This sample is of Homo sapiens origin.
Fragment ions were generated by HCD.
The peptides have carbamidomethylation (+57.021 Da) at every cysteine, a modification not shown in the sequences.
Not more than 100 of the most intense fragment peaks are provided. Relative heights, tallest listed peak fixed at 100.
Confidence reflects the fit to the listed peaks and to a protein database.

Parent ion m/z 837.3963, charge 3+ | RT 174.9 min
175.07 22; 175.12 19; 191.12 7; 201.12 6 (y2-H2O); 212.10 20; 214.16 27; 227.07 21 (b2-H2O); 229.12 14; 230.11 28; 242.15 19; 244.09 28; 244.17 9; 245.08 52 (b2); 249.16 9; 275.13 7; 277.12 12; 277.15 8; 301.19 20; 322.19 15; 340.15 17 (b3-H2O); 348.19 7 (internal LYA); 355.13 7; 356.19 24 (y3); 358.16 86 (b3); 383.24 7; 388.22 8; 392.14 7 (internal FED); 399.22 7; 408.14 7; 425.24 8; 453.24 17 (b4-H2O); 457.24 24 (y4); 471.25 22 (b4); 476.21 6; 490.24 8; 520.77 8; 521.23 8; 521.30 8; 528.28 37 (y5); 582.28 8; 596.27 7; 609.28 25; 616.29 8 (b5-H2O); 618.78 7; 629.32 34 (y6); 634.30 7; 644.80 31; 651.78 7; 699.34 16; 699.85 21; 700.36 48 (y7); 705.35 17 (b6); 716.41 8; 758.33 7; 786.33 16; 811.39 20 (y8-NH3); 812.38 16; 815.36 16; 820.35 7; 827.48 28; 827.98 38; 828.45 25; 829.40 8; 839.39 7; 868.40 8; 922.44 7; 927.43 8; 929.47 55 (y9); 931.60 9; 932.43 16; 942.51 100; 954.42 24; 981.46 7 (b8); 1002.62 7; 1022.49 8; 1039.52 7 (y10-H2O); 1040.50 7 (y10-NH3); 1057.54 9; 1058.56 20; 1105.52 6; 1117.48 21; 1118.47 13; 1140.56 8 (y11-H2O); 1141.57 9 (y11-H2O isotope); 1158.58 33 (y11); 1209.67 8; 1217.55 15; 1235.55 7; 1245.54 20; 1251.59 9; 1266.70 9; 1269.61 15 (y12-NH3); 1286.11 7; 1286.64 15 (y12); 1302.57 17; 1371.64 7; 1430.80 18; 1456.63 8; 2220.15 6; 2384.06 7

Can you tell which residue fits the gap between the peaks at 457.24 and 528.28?
The gap comes to 71.04. The residue that fits is alanine (A), residue mass 71.04.

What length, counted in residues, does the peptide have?
22 residues long.

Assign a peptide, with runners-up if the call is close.
EDLLYAFEDQQTQTQATATHSI [99%]

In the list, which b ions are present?
b2, b3, b4, b6 and b8.

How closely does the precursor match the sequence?
With a calculated m/z of 837.3942, the error comes to +2.5 ppm.

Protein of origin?
Nuclear respiratory factor 1 (NRF1, Q16656), residues 276 to 297.

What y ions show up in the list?
y3, y4, y5, y6, y7, y9, y11 and y12.